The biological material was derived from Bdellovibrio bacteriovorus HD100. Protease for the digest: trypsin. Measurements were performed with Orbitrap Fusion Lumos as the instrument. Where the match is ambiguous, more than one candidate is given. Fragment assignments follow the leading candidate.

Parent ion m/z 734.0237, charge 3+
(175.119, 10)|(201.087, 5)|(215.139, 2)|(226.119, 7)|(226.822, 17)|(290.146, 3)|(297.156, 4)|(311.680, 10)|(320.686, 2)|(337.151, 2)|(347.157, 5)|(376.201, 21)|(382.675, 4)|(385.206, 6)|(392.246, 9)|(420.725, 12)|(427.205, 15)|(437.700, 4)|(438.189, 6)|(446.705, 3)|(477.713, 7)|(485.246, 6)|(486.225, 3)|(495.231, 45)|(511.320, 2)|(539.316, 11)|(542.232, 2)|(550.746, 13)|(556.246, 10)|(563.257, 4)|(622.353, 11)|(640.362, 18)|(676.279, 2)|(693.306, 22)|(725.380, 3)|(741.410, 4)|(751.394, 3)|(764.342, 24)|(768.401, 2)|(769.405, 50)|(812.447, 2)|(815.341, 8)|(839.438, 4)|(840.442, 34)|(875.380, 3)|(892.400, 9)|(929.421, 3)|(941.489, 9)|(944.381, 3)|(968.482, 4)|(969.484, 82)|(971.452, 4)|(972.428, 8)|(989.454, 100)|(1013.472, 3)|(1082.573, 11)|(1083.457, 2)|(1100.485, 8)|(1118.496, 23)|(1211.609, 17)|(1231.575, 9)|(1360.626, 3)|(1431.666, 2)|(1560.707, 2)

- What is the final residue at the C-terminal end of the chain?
  R, arginine.

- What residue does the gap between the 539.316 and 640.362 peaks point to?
  A gap of 101.046 fits threonine (T), residue mass 101.048.

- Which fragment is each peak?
  * 175.119 = y1
* 290.146 = y2
* 427.205 = y3
* 556.246 = y4
* 693.306 = y5
* 347.157 = y5++
* 764.342 = y6
* 382.675 = y6++
* 892.400 = y7
* 446.705 = y7++
* 989.454 = y8
* 495.231 = y8++
* 1118.496 = y9
* 1231.575 = y10
* 1360.626 = y11
* 1431.666 = y12
* 1560.707 = y13
* 392.246 = b1
* 539.316 = b2
* 640.362 = b3
* 769.405 = b4
* 840.442 = b5
* 969.484 = b6
* 1082.573 = b7
* 1211.609 = b8
* 1013.472 = b15++
* 676.279 = y5-NH3
* 875.380 = y7-NH3
* 437.700 = y7-H2O++
* 438.189 = y7-NH3++
* 971.452 = y8-H2O
* 972.428 = y8-NH3
* 486.225 = y8-H2O++
* 1100.485 = y9-H2O
* 550.746 = y9-H2O++
* 622.353 = b3-H2O
* 751.394 = b4-H2O
* 511.320 = a2
* 741.410 = a4
* 812.447 = a5
* 941.489 = a6
* 201.087 = internal EA
* 226.119 = internal PQ
* 297.156 = internal PQA
* 563.257 = internal PQAHE

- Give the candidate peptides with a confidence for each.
  1. (tmtpro)-SFTEAEIEPQAHEHDR - 99%

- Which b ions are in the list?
  b1, b2, b3, b4, b5, b6, b7, b8 and b15.

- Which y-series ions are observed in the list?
  y1, y2, y3, y4, y5, y6, y7, y8, y9, y10, y11, y12 and y13.

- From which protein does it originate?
  Isovaleryl-CoA dehydrogenase (Bd1201, Q6MNP2), residues 52 to 67.